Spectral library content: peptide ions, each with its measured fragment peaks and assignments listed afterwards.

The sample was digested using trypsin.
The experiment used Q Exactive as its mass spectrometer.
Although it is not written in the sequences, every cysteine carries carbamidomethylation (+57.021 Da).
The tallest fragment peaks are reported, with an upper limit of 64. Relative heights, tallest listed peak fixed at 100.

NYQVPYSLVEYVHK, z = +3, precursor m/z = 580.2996
101.070	20	immonium Q
102.055	5	immonium E
107.050	3	?
110.072	46	immonium H
119.049	4	?
120.081	9	?
129.066	3	?
129.102	22	y1-H2O
130.087	11	y1-NH3
136.076	100	immonium Y
146.060	14	?
147.113	20	y1
156.077	7	?
164.070	5	?
171.077	4	?
173.129	9	internal-SL-CO
175.120	3	?
181.097	5	?
182.129	7	?
183.113	18	internal-SL-H2O
185.165	12	internal-LV-CO
188.071	4	?
191.081	5	?
193.097	9	?
197.129	5	internal-VP
199.071	5	?
200.139	25	internal-QV-CO
201.124	7	internal-SL
205.097	5	?
210.123	4	?
213.159	6	internal-LV
217.082	4	?
228.133	5	internal-QV
229.118	5	internal-VE
233.093	15	?
233.128	33	internal-PY-CO
237.135	7	internal-VH
250.119	45	a2
261.124	12	internal-PY
266.161	16	y2-H2O
278.113	9	b2
284.172	32	y2
292.130	7	internal-YQ
330.144	9	internal-PYS-H2O
348.156	12	internal-PYS
372.120	4	?
383.240	7	y3
400.198	4	internal-YVH
406.172	24	b3
461.239	5	internal-PYSL
505.241	10	b4
546.302	11	y4
577.254	4	?
675.346	19	y5
702.456	4	?
740.321	6	?
774.412	15	y6
852.419	6	?
887.497	7	y7
946.507	5	?
974.529	31	y8
1137.578	6	?
1234.648	32	y10
1343.687	7	?
Match confidence: 99%

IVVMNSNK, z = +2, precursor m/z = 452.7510
101.070	12	?
102.055	22	?
104.054	7	immonium M
115.087	14	?
116.071	7	?
125.107	4	?
129.103	81	y1-H2O
130.087	7	y1-NH3
136.076	10	?
142.123	18	?
147.113	15	y1
152.107	7	?
155.082	6	?
155.118	10	?
158.093	9	?
169.134	5	?
171.149	5	?
175.120	35	?
181.097	5	?
183.077	3	?
185.165	100	a2
187.144	22	?
197.129	38	?
199.145	3	?
203.122	13	?
209.093	8	?
213.160	31	b2
215.140	25	?
225.124	8	?
228.651	6	?
231.117	8	?
233.129	18	?
239.151	3	?
240.134	7	?
243.138	3	?
244.131	7	y2-NH3
244.165	5	?
246.091	8	?
257.124	9	?
261.125	4	?
261.156	18	y2
288.203	6	?
346.674	20	y6++
348.189	18	y3
354.172	4	?
359.240	3	?
399.200	4	?
403.159	14	?
415.195	4	?
428.179	3	?
432.225	16	?
445.206	4	y4-NH3
456.294	38	?
462.229	19	y4
570.336	9	?
578.259	3	?
593.274	30	y5
595.283	52	?
674.330	4	y6-H2O
675.314	9	y6-NH3
692.340	99	y6
698.432	5	?
791.404	6	y7
923.545	6	?
Match confidence: 99%

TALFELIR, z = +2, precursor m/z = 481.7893
100.077	1	?
101.072	18	?
104.658	1	?
110.072	7	?
112.087	1	immonium R-NH3
116.071	2	?
119.050	2	?
120.081	57	immonium F
127.087	1	?
129.102	7	?
130.066	2	?
130.086	4	?
132.916	1	?
136.076	23	?
145.098	99	a2
147.114	2	?
156.113	2	?
157.133	7	?
159.092	7	?
166.567	2	?
170.060	3	?
173.092	59	b2
175.119	39	y1
176.250	1	?
183.150	1	?
199.181	10	internal-LI-CO
201.123	2	?
215.140	6	internal-EL-CO
227.175	2	internal-LI
233.165	15	internal-LF-CO
243.134	5	internal-EL
249.124	8	internal-FE-CO
249.160	6	?
257.125	2	?
261.159	11	internal-LF
268.164	2	b3-H2O
271.178	10	y2-NH3
277.118	20	internal-FE
286.177	3	b3
288.203	8	y2
305.128	3	?
314.713	1	?
315.177	9	?
322.155	4	?
383.294	2	?
384.259	5	y3-NH3
390.204	25	internal-LFE
401.288	28	y3
461.241	2	internal-ALFE
503.289	2	internal-LFEL
512.323	3	y4-H2O
530.330	52	y4
560.194	2	?
589.366	2	?
660.376	3	y5-NH3
677.400	100	y5
746.321	2	?
766.986	2	?
769.327	2	?
790.486	71	y6
861.516	12	y7
Match confidence: 99%